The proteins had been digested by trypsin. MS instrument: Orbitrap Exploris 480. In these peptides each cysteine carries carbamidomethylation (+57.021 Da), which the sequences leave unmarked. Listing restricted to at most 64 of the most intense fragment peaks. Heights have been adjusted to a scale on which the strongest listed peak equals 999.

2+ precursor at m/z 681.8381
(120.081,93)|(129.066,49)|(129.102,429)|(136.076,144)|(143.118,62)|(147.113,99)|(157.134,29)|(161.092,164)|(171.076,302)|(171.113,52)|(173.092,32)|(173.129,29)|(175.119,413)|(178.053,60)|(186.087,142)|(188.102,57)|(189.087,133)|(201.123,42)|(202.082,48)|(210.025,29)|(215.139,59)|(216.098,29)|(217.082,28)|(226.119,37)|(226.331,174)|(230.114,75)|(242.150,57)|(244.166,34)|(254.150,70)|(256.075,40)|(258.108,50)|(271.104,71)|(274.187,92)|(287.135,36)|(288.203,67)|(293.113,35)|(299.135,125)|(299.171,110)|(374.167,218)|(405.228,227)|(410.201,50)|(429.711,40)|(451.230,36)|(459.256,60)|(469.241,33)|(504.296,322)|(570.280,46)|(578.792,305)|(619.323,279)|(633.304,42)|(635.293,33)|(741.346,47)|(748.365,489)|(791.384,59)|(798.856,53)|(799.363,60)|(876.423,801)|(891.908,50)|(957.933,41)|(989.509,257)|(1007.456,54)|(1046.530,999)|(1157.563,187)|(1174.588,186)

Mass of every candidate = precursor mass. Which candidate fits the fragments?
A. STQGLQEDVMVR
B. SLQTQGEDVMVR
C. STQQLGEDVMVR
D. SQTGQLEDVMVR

Candidate A: STQGLQEDVMVR.

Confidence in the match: 0.99
Interpreted peaks:
y9 1046.530
y7 876.423
y6 748.365
y1 175.119
y4 504.296
y10-H2O++ 578.792
b2-H2O 171.076
y5 619.323
y8 989.509
y3 405.228
b4 374.167
y10-NH3 1157.563
y10 1174.588
a2 161.092
int QG 186.087
b2 189.087
b3-H2O 299.135
int QGL 299.171
y2 274.187
int TQ 230.114
int GL-CO 143.118
int LQ 242.150
int GL 171.113
int QE 258.108
y7-H2O++ 429.711
int TQG 287.135
b5-H2O 469.241